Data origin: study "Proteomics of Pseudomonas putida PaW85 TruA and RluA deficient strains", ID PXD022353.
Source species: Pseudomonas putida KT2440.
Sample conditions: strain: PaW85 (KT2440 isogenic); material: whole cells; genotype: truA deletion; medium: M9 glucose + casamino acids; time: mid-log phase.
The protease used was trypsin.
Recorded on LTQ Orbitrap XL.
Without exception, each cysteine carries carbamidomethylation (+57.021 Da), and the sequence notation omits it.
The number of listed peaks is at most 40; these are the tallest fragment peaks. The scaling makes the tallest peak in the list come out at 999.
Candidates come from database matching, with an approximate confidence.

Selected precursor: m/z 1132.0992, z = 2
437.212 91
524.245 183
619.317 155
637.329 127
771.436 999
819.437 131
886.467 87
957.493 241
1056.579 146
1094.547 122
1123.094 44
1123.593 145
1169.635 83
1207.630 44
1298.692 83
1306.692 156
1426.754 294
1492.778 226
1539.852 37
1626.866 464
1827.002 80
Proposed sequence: IADHSISIQELVADPVASIER
Reliability: 0.99
Competing matches: none
Modifications: none | Molecular formula: C98H163N27O34 | Mass error: -0.8 ppm | Cleavages seen: 11 of 20 | Precursor neutral mass: 2262.184 Da | Order not fixed by the main ion series: I1-H4, P15-R21
Fragment matches: y7 = 771.436 | y8 = 886.467 | y9 = 957.493 | y10 = 1056.579 | y11 = 1169.635 | y12 = 1298.692 | y13 = 1426.754 | y14 = 1539.852 | y15 = 1626.866 | y17 = 1827.002 | b4 = 437.212 | b5 = 524.245 | b6 = 637.329 | b10 = 1094.547 | b11 = 1207.630 | b12 = 1306.692 | b14 = 1492.778 | b6-H2O = 619.317 | b8-H2O = 819.437 | precursor-H2O 2+ = 1123.094 | precursor-NH3 2+ = 1123.593